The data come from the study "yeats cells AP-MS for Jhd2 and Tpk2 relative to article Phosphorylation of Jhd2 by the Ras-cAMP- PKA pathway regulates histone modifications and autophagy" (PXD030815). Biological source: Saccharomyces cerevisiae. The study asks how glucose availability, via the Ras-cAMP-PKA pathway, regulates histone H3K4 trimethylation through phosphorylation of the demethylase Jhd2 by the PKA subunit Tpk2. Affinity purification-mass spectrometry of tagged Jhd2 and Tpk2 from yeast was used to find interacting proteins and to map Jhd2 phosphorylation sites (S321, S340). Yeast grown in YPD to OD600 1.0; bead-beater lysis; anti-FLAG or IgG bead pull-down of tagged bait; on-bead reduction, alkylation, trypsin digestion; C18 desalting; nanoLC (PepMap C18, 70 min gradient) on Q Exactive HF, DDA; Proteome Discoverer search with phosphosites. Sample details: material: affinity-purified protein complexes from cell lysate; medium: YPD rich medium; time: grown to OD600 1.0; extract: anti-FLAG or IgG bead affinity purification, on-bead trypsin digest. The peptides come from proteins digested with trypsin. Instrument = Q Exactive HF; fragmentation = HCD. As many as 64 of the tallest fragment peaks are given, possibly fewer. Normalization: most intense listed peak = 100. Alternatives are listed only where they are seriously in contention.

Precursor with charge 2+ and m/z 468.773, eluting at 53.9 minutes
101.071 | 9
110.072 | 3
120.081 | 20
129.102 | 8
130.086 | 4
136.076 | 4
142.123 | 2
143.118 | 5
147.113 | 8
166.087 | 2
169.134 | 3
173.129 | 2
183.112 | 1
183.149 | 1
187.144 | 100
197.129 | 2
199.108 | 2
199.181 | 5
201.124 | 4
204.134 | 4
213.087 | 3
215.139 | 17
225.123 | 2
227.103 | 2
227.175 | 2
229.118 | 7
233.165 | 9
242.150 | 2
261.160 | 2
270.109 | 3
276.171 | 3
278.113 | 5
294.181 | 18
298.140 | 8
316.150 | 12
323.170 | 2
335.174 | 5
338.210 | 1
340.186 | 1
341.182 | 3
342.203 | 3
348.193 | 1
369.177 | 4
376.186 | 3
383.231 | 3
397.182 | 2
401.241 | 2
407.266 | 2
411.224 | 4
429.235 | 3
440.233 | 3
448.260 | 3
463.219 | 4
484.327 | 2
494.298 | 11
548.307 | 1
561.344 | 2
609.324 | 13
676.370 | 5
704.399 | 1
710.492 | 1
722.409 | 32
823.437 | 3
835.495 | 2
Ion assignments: {"a2": 187.144, "y6": 722.409, "imm. F": 120.081, "y2": 294.181, "b2": 215.139, "y5": 609.324, "int. IDS": 316.150, "y4": 494.298, "int. LF-CO": 233.165, "int. IDS-H2O": 298.140, "y1-H2O": 129.102, "y1": 147.113, "int. ID": 229.118, "int. LI-CO": 199.181, "int. SL": 201.124, "int. DSLF": 463.219, "y1-NH3": 130.086, "int. LID": 342.203, "int. LIDS": 429.235, "y2-H2O": 276.171, "y7": 835.495, "y3": 407.266, "int. LI": 227.175, "int. LF": 261.160, "int. SL-CO": 173.129, "b2-H2O": 197.129, "y6-H2O": 704.399, "int. SL-H2O": 183.112, "int. SLF": 348.193}
Match: TLIDSLFK - firm
Modifications: none
Monoisotopic mass: 935.5328 Da
Intensity explained: 75%
Bonds covered: 7 of 7
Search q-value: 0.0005
Source protein: Pre-rRNA-processing protein RIX1 (RIX1, P38883)
Order not shown by the fragments: none